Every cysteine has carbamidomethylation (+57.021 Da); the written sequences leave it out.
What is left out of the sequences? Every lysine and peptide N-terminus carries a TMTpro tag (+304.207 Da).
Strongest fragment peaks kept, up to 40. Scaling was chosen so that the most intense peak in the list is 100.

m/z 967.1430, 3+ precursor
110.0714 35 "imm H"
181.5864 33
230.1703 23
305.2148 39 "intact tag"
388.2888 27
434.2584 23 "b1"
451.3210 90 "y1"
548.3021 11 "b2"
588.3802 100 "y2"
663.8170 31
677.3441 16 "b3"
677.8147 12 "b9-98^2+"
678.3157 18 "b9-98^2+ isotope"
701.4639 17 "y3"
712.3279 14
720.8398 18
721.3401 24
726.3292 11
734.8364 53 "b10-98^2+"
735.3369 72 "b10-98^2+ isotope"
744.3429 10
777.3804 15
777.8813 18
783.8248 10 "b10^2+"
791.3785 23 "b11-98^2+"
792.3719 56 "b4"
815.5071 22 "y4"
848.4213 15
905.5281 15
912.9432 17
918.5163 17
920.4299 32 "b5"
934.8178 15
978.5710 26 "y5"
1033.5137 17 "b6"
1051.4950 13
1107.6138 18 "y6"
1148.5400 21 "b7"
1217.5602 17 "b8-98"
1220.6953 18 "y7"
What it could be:
- ENEDQLDS(ph)HNILEYNIHK (secure, 99%)
Mods: phosphorylation on S8
Calculated monoisotopic mass: 2898.4046 Da
Bonds covered: 15 of 17
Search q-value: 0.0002
Taxon: Plasmodium falciparum

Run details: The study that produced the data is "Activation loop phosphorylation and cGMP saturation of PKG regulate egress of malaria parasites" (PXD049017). The sample was taken from Plasmodium falciparum 3D7. Sample details: strain: 3D7; material: schizonts; treatment: compound 2 for 2 h then washout for 15 min; extract: phosphopeptides (SMOAC TiO2 and Fe-NTA), high pH reversed-phase fraction; tmt mix: PKG-GFP control, pkg T695A and pkg T695E lines (rapamycin treated), 3 biological x 2 technical replicates; fraction: 4. The peptides result from digestion with trypsin. Precursors were fragmented using HCD; instrument: Orbitrap Eclipse.